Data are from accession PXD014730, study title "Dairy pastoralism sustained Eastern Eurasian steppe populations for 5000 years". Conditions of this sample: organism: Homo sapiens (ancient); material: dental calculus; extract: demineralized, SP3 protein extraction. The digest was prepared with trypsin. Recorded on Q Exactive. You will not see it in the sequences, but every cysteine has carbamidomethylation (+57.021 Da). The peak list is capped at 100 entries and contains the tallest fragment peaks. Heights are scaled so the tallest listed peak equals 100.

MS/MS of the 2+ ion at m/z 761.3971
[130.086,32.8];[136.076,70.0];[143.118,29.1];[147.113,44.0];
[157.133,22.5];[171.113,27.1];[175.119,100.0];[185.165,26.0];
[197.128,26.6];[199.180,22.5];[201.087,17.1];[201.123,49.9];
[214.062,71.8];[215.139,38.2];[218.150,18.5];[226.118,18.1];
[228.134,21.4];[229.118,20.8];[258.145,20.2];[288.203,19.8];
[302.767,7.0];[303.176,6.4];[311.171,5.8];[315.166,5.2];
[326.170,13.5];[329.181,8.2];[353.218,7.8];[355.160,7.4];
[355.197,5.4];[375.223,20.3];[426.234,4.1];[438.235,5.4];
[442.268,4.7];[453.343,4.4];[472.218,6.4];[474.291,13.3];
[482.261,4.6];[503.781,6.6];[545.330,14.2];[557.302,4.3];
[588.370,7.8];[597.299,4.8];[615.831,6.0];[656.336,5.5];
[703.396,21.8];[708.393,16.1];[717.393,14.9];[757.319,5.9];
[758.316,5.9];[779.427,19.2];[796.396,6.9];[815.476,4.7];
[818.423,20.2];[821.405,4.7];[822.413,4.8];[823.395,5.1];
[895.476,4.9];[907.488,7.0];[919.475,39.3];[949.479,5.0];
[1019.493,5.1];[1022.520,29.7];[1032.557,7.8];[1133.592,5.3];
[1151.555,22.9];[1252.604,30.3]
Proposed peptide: VGLTEDQAYAVVEK - confident, 99%
Error: +4.9 ppm
Backbone bonds with an ion: 10 of 13
Neutral mass: 1520.780 Da
Order taken from the database: V1-L3, V12-E13
Annotated peaks:
136.076  Y immonium
147.113  y1
130.086  y1-NH3
1252.604  y11
1022.520  y9
1151.555  y10
375.223  y3
258.145  y2-H2O
779.427  y7
708.393  y6
545.330  y5
474.291  y4
353.218  b4-H2O
907.488  y8
482.261  b5-H2O